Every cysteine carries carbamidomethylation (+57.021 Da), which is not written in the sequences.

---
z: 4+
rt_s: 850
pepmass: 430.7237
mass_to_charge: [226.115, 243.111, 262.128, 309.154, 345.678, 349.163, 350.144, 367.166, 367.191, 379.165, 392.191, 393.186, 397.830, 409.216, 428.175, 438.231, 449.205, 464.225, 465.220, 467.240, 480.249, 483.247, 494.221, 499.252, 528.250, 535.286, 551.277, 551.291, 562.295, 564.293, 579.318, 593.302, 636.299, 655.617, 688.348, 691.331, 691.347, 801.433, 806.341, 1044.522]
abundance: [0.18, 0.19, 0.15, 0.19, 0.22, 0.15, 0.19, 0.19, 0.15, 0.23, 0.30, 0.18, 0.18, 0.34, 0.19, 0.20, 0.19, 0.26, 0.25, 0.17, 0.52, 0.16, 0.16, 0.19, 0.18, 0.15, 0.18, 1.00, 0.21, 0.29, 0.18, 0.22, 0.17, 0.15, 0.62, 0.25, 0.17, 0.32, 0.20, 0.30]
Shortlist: {"PQTHVIENLHAAAYR": 0.99}
Precursor error: -11.4 ppm
Bond coverage: 9 of 14
Termini: one end was not made by the enzyme
Fragment matches: 226.12 = b2 | 309.15 = b3-H2O | 392.19 = y3-NH3 | 409.22 = y3 | 464.23 = b4 | 480.25 = y4 | 551.29 = y5 | 579.32 = y10(2+) | 688.35 = y6 | 801.43 = y7 | 1044.52 = y9

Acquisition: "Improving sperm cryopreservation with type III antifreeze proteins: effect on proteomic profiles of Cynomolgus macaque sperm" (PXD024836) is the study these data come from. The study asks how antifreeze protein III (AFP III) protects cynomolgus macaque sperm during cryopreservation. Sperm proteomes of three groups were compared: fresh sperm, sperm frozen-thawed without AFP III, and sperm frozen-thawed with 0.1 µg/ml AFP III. Recorded for this sample: organism: Macaca fascicularis; material: sperm. Enzyme: trypsin. Acquisition was done on timsTOF Pro.